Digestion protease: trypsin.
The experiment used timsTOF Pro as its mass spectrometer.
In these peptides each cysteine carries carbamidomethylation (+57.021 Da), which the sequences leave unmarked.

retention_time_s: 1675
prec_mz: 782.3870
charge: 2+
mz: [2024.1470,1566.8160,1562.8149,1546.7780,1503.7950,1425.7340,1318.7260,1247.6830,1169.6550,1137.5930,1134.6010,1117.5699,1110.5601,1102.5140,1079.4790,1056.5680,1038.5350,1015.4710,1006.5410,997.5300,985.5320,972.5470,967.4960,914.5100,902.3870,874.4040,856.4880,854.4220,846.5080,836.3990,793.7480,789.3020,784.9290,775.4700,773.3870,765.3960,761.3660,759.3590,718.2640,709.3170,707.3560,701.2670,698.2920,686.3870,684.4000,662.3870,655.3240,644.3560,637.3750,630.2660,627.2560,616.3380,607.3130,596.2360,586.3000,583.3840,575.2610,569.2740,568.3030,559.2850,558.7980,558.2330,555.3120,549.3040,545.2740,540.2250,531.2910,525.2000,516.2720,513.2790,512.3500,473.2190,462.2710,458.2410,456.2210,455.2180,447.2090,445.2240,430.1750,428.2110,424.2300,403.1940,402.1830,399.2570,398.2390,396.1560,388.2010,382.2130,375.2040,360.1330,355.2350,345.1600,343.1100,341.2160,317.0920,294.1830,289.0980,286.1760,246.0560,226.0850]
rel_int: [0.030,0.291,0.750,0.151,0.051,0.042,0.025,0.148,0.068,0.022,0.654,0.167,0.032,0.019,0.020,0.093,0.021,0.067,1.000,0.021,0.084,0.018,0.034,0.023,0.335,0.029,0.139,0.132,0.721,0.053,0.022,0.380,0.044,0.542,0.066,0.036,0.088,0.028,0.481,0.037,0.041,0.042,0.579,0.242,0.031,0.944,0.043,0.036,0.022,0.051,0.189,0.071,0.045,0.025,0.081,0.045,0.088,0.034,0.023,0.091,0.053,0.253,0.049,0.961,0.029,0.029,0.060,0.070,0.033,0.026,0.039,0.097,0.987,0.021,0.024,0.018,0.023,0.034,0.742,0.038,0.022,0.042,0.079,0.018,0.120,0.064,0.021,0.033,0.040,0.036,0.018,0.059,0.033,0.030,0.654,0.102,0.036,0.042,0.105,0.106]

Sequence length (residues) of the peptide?
Peptide length = 14 residues.

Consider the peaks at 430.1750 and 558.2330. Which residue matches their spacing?
They sit 128.0580 apart, and that matches glutamine (Q) (residue mass 128.0586).

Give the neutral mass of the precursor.
Applying (m/z − 1.00728) × 2 yields 1562.759 Da.

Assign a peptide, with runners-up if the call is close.
[+27.9949]-GCALQCAILSPAFK [0.90]

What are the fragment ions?
246.0560 (b2), 289.0980 (a3), 294.1830 (y2), 317.0920 (b3), 345.1600 (int. CAL), 360.1330 (int. QCA), 402.1830 (a4), 430.1750 (b4), 458.2410 (int. CAIL), 462.2710 (y4), 473.2190 (int. CALQ), 531.2910 (y5-18), 540.2250 (b5-18), 549.3040 (y5), 558.2330 (b5), 558.7980 (y10-18(2+)), 559.2850 (y10-17(2+)), 662.3870 (y6), 718.2640 (b6), 773.3870 (prec-18(2+)), 775.4700 (y7), 789.3020 (b7), 846.5080 (y8), 902.3870 (b8), 1006.5410 (y9), 1015.4710 (b9), 1102.5140 (b10), 1117.5699 (y10-17), 1134.6010 (y10), 1247.6830 (y11), 1318.7260 (y12)

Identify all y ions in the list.
y2, y4, y5, y6, y7, y8, y9, y10, y11 and y12.

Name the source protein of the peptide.
Heat shock 70 kDa protein 4L (Hspa4l, P48722), residues 375 to 388; number of other genes with the same peptide: 2.

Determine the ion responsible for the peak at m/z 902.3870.
That's b8 at m/z 902.3870, in other words the first 8 residues (GCALQCAI), charge 1+.